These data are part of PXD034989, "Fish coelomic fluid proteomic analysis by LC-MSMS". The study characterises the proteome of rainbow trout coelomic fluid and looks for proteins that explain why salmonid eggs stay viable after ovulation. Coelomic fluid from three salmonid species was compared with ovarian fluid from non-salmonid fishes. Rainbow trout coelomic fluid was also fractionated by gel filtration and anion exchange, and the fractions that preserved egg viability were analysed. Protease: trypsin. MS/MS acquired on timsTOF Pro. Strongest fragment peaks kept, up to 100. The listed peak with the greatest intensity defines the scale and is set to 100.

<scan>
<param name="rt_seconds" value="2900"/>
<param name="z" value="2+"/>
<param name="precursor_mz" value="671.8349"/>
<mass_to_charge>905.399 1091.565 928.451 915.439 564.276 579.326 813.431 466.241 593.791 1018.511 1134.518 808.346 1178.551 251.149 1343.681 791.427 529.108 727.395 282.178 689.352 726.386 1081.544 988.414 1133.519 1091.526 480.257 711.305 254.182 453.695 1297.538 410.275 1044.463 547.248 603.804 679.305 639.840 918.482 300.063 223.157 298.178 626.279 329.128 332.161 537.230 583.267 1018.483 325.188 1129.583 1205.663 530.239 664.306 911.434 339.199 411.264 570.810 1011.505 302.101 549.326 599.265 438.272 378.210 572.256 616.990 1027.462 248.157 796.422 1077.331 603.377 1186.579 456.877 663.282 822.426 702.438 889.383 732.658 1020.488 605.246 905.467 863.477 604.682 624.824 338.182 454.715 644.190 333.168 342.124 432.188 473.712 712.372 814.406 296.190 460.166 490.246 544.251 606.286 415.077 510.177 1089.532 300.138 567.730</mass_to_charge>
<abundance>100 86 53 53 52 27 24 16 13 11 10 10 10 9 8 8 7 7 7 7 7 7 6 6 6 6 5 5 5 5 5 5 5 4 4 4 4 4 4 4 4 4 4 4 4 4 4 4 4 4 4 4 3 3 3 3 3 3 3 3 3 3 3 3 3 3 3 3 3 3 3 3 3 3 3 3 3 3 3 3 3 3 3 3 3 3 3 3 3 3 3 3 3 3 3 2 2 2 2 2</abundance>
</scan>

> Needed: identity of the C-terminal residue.
Arginine, R.

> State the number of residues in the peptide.
The peptide is 12 residues long.

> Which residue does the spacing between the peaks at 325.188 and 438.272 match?
The match is leucine or isoleucine (L/I): gap 113.084, residue mass 113.084.

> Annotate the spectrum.
y2 +YR at 338.182, y4 +PE at 564.276, y5 +D at 679.305, y6 +E at 808.346, y7 +P at 905.399, y8 +I at 1018.483, y9 +A at 1089.532, y10 +P at 1186.579, y10++ at 593.791, b4 at 325.188, b5 +I at 438.272, y4-NH3 at 547.248, a5 at 410.275

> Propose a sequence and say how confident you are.
GVPAIPEDPEYR 0.99

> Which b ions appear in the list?
b4 and b5.

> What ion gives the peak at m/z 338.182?
That's y2 at m/z 338.182, in other words the last 2 residues (YR), charge 1+.

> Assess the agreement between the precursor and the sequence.
The mass error is -0.9 ppm, as the calculated m/z is 671.8355.